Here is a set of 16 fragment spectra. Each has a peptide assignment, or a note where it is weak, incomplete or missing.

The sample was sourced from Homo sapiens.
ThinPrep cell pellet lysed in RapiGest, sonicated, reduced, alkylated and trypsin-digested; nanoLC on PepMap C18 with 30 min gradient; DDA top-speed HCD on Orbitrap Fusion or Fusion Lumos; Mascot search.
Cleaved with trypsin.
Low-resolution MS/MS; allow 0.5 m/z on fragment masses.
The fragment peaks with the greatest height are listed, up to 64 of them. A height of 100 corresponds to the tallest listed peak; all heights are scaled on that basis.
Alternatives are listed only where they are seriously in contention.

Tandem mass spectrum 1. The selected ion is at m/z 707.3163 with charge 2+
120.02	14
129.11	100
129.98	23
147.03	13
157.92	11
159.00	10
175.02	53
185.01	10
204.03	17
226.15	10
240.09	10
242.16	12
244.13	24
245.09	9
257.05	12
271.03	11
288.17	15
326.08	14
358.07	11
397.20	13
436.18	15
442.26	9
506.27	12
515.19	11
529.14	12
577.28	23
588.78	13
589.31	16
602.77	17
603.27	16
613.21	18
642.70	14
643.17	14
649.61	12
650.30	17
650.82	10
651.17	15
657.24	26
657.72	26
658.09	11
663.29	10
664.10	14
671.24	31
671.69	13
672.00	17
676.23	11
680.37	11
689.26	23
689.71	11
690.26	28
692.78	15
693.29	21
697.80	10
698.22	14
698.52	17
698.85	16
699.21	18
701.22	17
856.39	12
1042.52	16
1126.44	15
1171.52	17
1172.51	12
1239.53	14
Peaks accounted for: y(1) +R 175.02, y(4) +MAE 506.27, y(5) +A 577.28, y(9) 1126.44, b(2) +MR 288.17, b(10) 1239.53, y(6)-NH3 689.26, b(2)-NH3 271.03, b(5)-H2O 690.26, p-H2O^2 698.52
Matches:
1) MREQYEAMAER, probability 75%
2) other, probability 25%

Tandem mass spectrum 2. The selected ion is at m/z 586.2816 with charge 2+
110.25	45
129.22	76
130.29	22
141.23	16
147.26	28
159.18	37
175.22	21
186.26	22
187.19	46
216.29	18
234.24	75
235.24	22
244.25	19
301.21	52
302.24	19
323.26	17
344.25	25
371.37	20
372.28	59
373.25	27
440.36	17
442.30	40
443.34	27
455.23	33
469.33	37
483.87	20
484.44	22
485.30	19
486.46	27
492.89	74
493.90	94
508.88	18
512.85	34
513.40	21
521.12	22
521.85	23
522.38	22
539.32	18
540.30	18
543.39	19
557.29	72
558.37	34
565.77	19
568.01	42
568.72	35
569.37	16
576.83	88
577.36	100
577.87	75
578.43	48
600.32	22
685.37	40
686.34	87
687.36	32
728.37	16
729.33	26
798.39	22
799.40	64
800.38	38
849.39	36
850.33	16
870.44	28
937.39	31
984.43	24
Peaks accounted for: y(1) +K 147.26, y(2) +S 234.24, y(3) +H 371.37, y(4) +L 484.44, y(7) +VQ[Deamidated]S 799.40, y(9)^2 +NE 521.85, b(2) +EN 244.25, b(4)-NH3 455.23, a(2) or y(2)-H2O 216.29, p-H2O^2 577.36, immonium H 110.25, y(7) M+1 800.38
Matches:
1) ENEVQ[Deamidated]SLHSK, probability 70%
2) other, probability 30%

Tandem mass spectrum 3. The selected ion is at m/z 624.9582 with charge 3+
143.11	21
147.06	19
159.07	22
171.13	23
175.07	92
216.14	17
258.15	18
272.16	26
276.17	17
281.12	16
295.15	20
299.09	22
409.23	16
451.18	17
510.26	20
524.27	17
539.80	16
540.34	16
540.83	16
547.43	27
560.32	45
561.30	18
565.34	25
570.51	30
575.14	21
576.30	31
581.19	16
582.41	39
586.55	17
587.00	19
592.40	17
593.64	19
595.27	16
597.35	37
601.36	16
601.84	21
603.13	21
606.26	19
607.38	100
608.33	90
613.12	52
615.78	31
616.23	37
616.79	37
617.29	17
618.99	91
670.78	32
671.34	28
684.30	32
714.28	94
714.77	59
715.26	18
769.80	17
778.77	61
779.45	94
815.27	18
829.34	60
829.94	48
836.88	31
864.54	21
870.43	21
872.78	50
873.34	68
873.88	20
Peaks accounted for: y(1) +R 175.07, y(2) +P 272.16, y(3) +H 409.23, y(4) +T 510.26, y(5) +S 597.35, y(6) +S 684.30, y(7) +W 870.43, y(11)^2 670.78, y(12)^2 +S 714.28, y(13)^2 +E 778.77, y(14)^2 +T 829.34, y(15)^2 +S 873.34, y(15)^3 582.41, y(16)^3 +A 606.26, b(3) +GAS 216.14, b(11)^2 595.27, b(4)-H2O or y(5)^2 299.09, p-H2O^3 618.99, immonium W 159.07
Matches:
1) GASTESGRQEWSSTHPR, probability 99%
Share of listed intensity explained: 37% | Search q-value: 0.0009 | Source protein: Cornulin (CRNN, Q9UBG3)

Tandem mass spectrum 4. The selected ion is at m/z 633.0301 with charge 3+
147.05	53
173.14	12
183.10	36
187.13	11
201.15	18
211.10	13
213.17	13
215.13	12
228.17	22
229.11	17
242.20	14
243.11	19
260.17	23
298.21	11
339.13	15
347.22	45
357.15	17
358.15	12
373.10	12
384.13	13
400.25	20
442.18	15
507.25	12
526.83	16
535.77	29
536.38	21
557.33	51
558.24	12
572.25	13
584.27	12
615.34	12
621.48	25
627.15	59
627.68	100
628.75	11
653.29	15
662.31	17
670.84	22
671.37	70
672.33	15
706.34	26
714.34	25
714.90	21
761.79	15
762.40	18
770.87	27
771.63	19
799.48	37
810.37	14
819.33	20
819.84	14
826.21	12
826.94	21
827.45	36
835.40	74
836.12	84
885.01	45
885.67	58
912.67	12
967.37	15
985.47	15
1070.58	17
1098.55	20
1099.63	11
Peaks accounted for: y(1) +K 147.05, y(2) +L 260.17, y(5) +SLP 557.33, y(10) 1098.55, y(15)^2 827.45, b(6) 671.37, b(7) +Q 799.48, b(7)^2 400.25, b(11)^2 621.48, b(12)^2 +V 670.84, b(13)^2 +S 714.34, y(2)-H2O 242.20, y(2)-NH3 243.11, b(3)-H2O or y(3)-H2O 339.13, b(3) or y(3) 357.15, b(14)^2 or y(14)^2 770.87, p-H2O^3 627.15, y(5) M+1 558.24, b(6) M+1 672.33, y(10) M+1 1099.63
Matches:
1) DKLDAKQFPPTVSLPLK, probability 75%
2) other, probability 25%

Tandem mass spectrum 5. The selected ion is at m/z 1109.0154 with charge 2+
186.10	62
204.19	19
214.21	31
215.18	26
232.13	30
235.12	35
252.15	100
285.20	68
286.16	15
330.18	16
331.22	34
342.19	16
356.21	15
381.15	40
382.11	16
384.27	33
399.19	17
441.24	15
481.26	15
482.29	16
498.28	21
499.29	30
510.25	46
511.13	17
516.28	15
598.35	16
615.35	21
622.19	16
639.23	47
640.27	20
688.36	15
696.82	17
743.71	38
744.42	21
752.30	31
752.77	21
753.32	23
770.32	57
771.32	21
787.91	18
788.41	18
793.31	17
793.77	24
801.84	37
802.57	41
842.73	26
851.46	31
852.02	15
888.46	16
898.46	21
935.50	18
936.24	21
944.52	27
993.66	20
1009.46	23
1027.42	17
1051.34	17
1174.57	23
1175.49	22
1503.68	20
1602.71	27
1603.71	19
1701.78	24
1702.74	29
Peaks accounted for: y(2) +NV 232.13, y(3) +V 331.22, y(5) +GQ 516.28, y(6) +V 615.35, b(2) +NH 252.15, b(3) +E 381.15, b(4) +E 510.25, b(5) +E 639.23, b(6) +M 770.32, b(7) +K 898.46, b(8) +E 1027.42, b(9) +F 1174.57, b(11)^2 +SN 688.36, b(12) +Q 1503.68, b(13) +V 1602.71, b(13)^2 801.84, b(14) +V 1701.78, b(14)^2 851.46, b(17)^2 +GQV 993.66, y(2)-H2O 214.21, y(4)-H2O 441.24, y(5)-H2O 498.28, y(5)-NH3 499.29, y(6)-NH3 598.35, b(2)-NH3 235.12, b(5)-NH3 622.19, b(8)-H2O 1009.46, a(4) 482.29, b(6)-H2O or b(12)^2 752.30, b(4) M+1 511.13, b(5) M+1 640.27, b(6) M+1 771.32, b(9) M+1 1175.49, b(13) M+1 1603.71, b(14) M+1 1702.74
Matches:
1) NHEEEMKEFSNQVVGQVNV, probability 99%
Share of listed intensity explained: 59% | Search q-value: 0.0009 | Source protein: Keratin, type I cytoskeletal 13 (KRT13, P13646)

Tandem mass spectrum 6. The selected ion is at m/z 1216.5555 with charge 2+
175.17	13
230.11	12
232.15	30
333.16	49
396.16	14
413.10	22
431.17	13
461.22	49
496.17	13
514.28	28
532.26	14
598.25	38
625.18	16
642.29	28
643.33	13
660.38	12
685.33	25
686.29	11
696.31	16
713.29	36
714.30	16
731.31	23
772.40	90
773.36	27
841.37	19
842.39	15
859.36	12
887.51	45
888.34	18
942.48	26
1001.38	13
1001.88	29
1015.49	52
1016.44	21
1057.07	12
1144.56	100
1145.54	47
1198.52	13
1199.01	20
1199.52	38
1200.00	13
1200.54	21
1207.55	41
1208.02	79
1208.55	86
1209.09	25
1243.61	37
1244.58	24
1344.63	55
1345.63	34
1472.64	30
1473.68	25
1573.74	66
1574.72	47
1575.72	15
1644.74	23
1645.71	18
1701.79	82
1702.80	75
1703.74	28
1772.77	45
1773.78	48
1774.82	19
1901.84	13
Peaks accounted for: y(1) +R 175.17, y(2) +G 232.15, y(3) +T 333.16, y(4) +Q 461.22, y(5) +H 598.25, y(6) +S 685.33, y(7) +S 772.40, y(8) +D 887.51, y(9) +Q 1015.49, y(10) +E 1144.56, y(11) +V 1243.61, y(12) +T 1344.63, y(13) +Q 1472.64, y(14) +T 1573.74, y(15) +A 1644.74, y(16) +G 1701.79, y(17) +A 1772.77, y(19)^2 +TQ 1001.38, b(5) 431.17, b(6) +T 532.26, b(7) +Q 660.38, b(8) +A 731.31, b(10) +GA 859.36, b(5)-H2O 413.10, b(6)-H2O 514.28, b(7)-H2O 642.29, b(8)-H2O 713.29, b(10)-H2O 841.37, b(11)-H2O 942.48, p-H2O^2 1208.02, y(6) M+1 686.29, y(7) M+1 773.36, y(8) M+1 888.34, y(9) M+1 1016.44, y(10) M+1 1145.54, y(11) M+1 1244.58, y(12) M+1 1345.63, y(13) M+1 1473.68, y(14) M+1 1574.72, y(15) M+1 1645.71, y(16) M+1 1702.80, y(17) M+1 1773.78
Matches:
1) GSGTQTQAGATQTVEQDSSHQTGR, probability 99%
Share of listed intensity explained: 76% | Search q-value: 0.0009 | Source protein: Cornulin (CRNN, Q9UBG3)

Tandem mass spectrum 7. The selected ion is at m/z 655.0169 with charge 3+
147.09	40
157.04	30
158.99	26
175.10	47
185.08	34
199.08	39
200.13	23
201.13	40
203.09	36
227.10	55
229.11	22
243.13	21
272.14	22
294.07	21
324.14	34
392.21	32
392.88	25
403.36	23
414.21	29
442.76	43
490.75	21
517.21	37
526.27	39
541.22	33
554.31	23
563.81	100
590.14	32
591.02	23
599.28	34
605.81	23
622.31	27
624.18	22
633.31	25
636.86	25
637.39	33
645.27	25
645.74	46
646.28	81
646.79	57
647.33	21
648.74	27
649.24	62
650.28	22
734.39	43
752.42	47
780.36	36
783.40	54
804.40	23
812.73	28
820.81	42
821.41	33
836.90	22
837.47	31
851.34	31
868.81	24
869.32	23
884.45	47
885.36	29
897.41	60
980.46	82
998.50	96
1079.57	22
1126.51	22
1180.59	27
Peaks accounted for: y(1) +R 175.10, y(4) +TLQ 517.21, y(5) +E 646.28, y(6) +H 783.40, y(6)^2 392.21, y(7) +T 884.45, y(7)^2 442.76, b(4) 526.27, b(6) +PE 752.42, b(7) +V 851.34, b(8) +E 980.46, b(8)^2 490.75, b(9) +V 1079.57, b(10) +T 1180.59, b(14)^3 554.31, b(6)-H2O 734.39, p-H2O^3 649.24, y(7) M+1 885.36
Matches:
1) LRQQPEVEVTHETLQR, probability 99%
Share of listed intensity explained: 33% | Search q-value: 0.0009 | Source protein: Periplakin (PPL, O60437)

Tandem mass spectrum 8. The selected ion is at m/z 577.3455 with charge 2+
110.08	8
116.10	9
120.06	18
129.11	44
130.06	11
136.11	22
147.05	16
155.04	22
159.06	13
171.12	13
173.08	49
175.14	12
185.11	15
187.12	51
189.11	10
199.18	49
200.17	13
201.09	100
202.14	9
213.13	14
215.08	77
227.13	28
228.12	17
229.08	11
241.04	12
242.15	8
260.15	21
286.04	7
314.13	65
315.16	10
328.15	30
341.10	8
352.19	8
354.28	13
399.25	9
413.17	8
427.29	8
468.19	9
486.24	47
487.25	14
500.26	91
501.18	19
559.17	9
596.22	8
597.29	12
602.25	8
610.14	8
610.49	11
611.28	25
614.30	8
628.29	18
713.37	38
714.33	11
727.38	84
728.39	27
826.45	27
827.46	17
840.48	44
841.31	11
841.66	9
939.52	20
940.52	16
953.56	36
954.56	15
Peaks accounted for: y(1) +K 147.05, y(2) +L 260.15, y(4) +PE[Methyl] 500.26, y(5) +Q 628.29, y(6) +V 727.38, y(7) +I 840.48, y(8) +L 953.56, b(2) +AE 201.09, b(3) +L 314.13, b(4) +I 427.29, y(1)-H2O 129.11, y(5)-NH3 611.28, a(2) 173.08, a(3) 286.04, a(4) 399.25, y(4) M+1 501.18, y(6) M+1 728.39, y(7) M+1 841.31, y(8) M+1 954.56
Matches:
1) AELIVQPE[Methyl]LK, probability 80%
2) other, probability 20%

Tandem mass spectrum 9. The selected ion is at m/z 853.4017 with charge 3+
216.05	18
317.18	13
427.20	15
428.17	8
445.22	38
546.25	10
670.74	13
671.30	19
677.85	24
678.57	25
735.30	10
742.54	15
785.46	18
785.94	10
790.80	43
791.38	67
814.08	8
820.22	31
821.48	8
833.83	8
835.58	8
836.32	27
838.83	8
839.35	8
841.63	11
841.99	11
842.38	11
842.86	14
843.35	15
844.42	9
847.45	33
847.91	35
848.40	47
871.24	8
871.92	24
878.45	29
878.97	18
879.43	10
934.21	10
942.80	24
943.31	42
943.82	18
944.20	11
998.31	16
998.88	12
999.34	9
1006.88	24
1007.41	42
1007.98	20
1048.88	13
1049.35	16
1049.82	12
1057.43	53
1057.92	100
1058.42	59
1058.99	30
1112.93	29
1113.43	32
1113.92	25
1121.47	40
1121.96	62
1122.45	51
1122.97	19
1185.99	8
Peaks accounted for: y(12)^2 677.85, y(13)^2 +D 735.30, y(15)^2 +TN 843.35, y(16)^2 +A 878.45, y(17)^2 +E 943.31, y(18)^2 +Q 1007.41, y(19)^2 +T 1057.92, y(20)^2 +Q 1121.96, y(21)^2 +K 1185.99, y(21)^3 790.80, b(3) +TSK 317.18, b(4) +Q 445.22, b(5) +T 546.25, b(4)-H2O 427.20, b(7)-H2O 785.46, b(15)-H2O^2 821.48, b(16)-H2O^2 871.92, p-H2O^3 847.45
Matches:
1) TSKQTQEATNDQNRGTE[Methyl]THGQGR, probability 25%
2) TSKQTQEATNDQNR[Methyl]GTETHGQGR, probability 5%
3) other, probability 70%

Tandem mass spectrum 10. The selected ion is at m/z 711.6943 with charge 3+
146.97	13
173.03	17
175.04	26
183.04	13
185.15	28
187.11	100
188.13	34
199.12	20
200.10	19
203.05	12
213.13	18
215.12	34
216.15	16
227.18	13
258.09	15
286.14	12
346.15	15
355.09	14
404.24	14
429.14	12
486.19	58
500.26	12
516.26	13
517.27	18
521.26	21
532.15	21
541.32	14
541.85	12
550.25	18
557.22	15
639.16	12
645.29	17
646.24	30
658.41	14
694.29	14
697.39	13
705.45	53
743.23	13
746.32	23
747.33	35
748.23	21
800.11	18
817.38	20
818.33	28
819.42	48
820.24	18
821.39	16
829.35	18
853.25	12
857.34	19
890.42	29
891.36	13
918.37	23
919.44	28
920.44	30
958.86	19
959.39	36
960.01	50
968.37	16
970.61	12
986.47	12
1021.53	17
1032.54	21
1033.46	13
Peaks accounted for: y(1) +K 146.97, y(3) +AQ 346.15, y(7) 819.42, y(8) +A 890.42, y(9) +M 1021.53, y(12)^2 +LAA 639.16, b(2) +VL 213.13, b(8) 857.34, b(9) +L 970.61, b(9)^2 486.19, b(10)^2 +A 521.26, y(2)-NH3 258.09, a(2) 185.15, y(7) M+1 820.24, y(8) M+1 891.36
Matches:
1) VLDSKGQELAAMACELQAQK, probability 90%
Share of listed intensity explained: 24% | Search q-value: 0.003 | Source protein: Periplakin (PPL, O60437)

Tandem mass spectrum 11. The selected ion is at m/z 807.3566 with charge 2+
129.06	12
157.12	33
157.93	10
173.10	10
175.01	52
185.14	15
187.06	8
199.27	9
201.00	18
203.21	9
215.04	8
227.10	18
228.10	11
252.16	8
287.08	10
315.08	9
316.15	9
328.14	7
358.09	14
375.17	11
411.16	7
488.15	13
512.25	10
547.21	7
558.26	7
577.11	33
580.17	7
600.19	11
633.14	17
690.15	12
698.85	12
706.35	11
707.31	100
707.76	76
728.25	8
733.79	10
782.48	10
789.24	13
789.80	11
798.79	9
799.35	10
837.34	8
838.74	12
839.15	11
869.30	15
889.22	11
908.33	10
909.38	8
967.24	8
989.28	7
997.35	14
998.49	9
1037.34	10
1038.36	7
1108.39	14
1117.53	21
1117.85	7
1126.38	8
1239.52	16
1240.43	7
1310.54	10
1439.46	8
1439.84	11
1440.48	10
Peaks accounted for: y(1) +R 175.01, y(3) +AE 375.17, y(5) +AM 577.11, y(6) +E 706.35, y(7) +Y 869.30, y(8) +Q 997.35, y(9) +E 1126.38, y(11)^2 +MR 707.31, b(2) +AE 201.00, b(4) +MR 488.15, b(7) +EQY 908.33, b(8) +E 1037.34, b(9) +A 1108.39, b(10) +M 1239.52, b(11) +A 1310.54, b(12) +E 1439.46, y(1)-H2O 157.12, y(2)-NH3 287.08, y(3)-NH3 358.09, b(5)-NH3 600.19, b(6)-NH3 728.25, a(2) 173.10, y(8) M+1 998.49, b(8) M+1 1038.36, b(10) M+1 1240.43
Matches:
1) AEMREQYEAMAER, probability 99%
Share of listed intensity explained: 49% | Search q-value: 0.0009 | Source protein: Keratin, type I cytoskeletal 13 (KRT13, P13646)

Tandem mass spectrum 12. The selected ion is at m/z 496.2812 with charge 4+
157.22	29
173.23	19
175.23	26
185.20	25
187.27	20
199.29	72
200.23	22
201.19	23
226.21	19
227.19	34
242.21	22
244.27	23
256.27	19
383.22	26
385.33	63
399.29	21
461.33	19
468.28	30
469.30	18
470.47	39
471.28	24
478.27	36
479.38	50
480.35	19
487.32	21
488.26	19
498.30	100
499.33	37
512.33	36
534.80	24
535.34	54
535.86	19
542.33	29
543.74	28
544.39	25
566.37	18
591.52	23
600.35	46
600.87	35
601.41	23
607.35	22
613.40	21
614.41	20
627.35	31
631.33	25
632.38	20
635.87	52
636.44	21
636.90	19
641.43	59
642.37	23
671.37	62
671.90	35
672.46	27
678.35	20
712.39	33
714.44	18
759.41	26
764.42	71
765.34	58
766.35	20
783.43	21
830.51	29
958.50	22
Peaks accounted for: y(1) +R 175.23, y(5) 631.33, y(6) +K 759.41, y(7) +A 830.51, y(8) +Q 958.50, y(9)^2 +Q 543.74, y(10)^2 +L 600.35, y(11)^2 +A 635.87, y(12)^2 +A 671.37, b(2) +RV 256.27, b(3) +E 385.33, b(4) +L 498.30, b(5) +E[Methyl] 641.43, b(6) +A 712.39, b(7) +A 783.43, y(5)-H2O or a(5) 613.40, b(4) M+1 499.33, b(5) M+1 642.37
Matches:
1) RVELE[Methyl]AALQQAKE[Methyl]ELAR, probability 55%
2) RVE[Methyl]LEAALQQAKE[Methyl]ELAR, probability 20%
3) R[Methyl]VELEAALQQAKE[Methyl]ELAR, probability 10%
4) other, probability 15%
Source protein: Keratin, type II cytoskeletal 4 (KRT4, P19013)

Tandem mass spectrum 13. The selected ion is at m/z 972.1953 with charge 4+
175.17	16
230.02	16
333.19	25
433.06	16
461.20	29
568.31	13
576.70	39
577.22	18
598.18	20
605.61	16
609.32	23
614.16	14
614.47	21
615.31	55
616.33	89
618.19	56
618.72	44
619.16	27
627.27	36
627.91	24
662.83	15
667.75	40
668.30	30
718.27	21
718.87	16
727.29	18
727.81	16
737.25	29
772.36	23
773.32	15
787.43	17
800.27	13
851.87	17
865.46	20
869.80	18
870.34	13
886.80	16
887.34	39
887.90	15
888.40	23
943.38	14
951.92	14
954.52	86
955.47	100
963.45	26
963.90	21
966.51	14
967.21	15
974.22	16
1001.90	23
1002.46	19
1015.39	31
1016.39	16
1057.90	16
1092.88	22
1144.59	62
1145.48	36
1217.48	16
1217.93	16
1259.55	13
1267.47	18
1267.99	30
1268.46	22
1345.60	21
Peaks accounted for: y(1) +R 175.17, y(3) +TG 333.19, y(4) +Q 461.20, y(5) +H 598.18, y(7) +SS 772.36, y(8) +D 887.34, y(9) +Q 1015.39, y(10) +E 1144.59, y(14)^2 787.43, y(19)^2 1001.90, y(24)^2 1217.48, y(25)^2 +T 1267.99, y(28)^3 +ETV 955.47, y(29)^3 +G 974.22, b(6) 737.25, b(7) +Q 865.46, b(7)^2 433.06, b(8) +T 966.51, b(10)^2 +GE 576.70, b(11)^2 +T 627.27, b(13)^2 +VT 727.29, b(21)^2 1092.88, y(8)-NH3 870.34, a(2) 230.02, y(6)-NH3 or y(19)^3 668.30, y(7) M+1 773.32, y(9) M+1 1016.39, y(10) M+1 1145.48
Matches:
1) EQDRAHQTGETVTGSGTQTQ[Deamidated]AGATQTVEQDSSHQTGR, probability 25%
2) EQDRAHQTGETVTGSGTQTQAGATQTVEQ[Deamidated]DSSHQTGR, probability 25%
3) EQDRAHQTGETVTGSGTQTQAGATQTVEQDSSHQTGR isolated at M+1, probability 20%
4) EQDRAHQTGETVTGSGTQ[Deamidated]TQAGATQTVEQDSSHQTGR, probability 10%
5) other, probability 20%

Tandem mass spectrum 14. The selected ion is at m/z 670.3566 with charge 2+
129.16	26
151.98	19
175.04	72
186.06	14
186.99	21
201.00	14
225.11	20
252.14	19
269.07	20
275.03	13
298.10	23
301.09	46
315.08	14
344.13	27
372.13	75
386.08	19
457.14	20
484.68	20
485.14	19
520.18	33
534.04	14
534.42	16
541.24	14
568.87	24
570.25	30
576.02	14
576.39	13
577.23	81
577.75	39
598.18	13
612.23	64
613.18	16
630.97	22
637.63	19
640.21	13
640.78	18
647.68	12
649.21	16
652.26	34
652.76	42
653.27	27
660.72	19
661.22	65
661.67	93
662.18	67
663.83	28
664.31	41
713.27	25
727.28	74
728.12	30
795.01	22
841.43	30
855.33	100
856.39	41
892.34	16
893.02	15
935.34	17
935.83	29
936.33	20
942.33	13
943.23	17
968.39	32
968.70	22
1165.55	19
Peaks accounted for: y(1) +R 175.04, y(4) +HSK[Methyl] 541.24, y(5) +A 612.23, y(6) +D 727.28, y(7) +K 855.33, y(8) +L 968.39, y(8)^2 484.68, y(9)^2 +A 520.18, y(10)^2 +N 577.23, b(2) +GE 186.99, b(3) +N 301.09, b(4) +A 372.13, b(5) +L 485.14, b(9) 936.33, b(11) +SK[Methyl] 1165.55, y(3)-H2O 386.08, a(4) 344.13, a(5) 457.14, p-H2O^2 661.67, p-NH3^2 662.18, y(6) M+1 728.12, y(7) M+1 856.39
Matches:
1) GENALKDAHSK[Methyl]R, probability 85%
2) other, probability 15%
Share of listed intensity explained: 52% | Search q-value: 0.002 | Source protein: Keratin, type II cytoskeletal 4 (KRT4, P19013)

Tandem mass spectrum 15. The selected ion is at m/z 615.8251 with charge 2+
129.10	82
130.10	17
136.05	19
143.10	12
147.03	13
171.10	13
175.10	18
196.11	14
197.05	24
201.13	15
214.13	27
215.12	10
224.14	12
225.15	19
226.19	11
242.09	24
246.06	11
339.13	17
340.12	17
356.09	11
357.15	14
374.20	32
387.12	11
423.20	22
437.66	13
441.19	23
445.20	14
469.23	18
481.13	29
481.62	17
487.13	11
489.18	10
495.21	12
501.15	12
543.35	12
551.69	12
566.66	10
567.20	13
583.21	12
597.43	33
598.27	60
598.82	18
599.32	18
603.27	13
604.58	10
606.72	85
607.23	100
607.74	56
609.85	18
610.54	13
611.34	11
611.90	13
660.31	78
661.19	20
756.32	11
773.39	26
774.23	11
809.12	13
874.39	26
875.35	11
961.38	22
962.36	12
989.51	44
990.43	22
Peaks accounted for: y(1) +R 175.10, y(3) +K[Methyl]G 374.20, y(4) +D 489.18, y(5) +N 603.27, y(6) +G 660.31, y(7) +L 773.39, y(8) +T 874.39, y(8)^2 437.66, y(9) +D 989.51, y(9)^2 495.21, b(2) +QL 242.09, b(3) +D 357.15, y(7)-NH3 756.32, b(2)-H2O 224.14, b(2)-NH3 225.15, b(3)-H2O 339.13, b(3)-NH3 340.12, b(4)-NH3 441.19, a(2) or y(2)-H2O 214.13, p-H2O^2 607.23, y(6) M+1 661.19, y(7) M+1 774.23, y(8) M+1 875.35, y(9) M+1 990.43
Matches:
1) QLDTLGNDK[Methyl]GR, probability 80%
2) QLDTLGNDKGR[Methyl], probability 5%
3) other, probability 15%
Source protein: Keratin, type II cytoskeletal 4 (KRT4, P19013)

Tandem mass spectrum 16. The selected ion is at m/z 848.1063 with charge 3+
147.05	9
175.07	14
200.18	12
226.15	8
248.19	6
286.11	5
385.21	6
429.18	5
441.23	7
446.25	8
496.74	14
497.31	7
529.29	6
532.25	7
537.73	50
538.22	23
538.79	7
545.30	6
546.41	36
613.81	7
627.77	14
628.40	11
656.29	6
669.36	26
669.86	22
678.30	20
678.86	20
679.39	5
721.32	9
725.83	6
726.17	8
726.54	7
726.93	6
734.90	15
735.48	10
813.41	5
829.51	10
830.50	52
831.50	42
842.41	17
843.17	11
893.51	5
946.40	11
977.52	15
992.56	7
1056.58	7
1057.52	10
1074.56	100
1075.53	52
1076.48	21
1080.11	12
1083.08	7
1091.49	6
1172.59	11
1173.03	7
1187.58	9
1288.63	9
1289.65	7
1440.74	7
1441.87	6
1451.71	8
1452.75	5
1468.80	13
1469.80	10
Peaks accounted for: y(1) +K 147.05, y(2) +T 248.19, y(8) 977.52, y(9) +P 1074.56, y(9)^2 537.73, y(10) +L 1187.58, y(11) +T 1288.63, y(12) +Y 1451.71, b(2) +AK 200.18, b(4) +GQ 385.21, b(9) 992.56, b(9)^2 496.74, b(10) +V 1091.49, b(10)^2 546.41, b(11)^2 +Y 627.77, b(12)^2 +T 678.30, b(13) +L 1468.80, b(13)^2 734.90, y(9)-H2O 1056.58, y(9)-NH3 1057.52, b(12)-H2O^2 669.36, b(13)-H2O^2 or y(12)^2 726.17, p-H2O^3 842.41, y(9) M+1 1075.53, y(11) M+1 1289.65, y(12) M+1 1452.75, b(13) M+1 1469.80
Matches:
1) AKGQPREPQVYTLPPSQE[Methyl]E[Methyl]MTK, probability 65%
2) other, probability 35%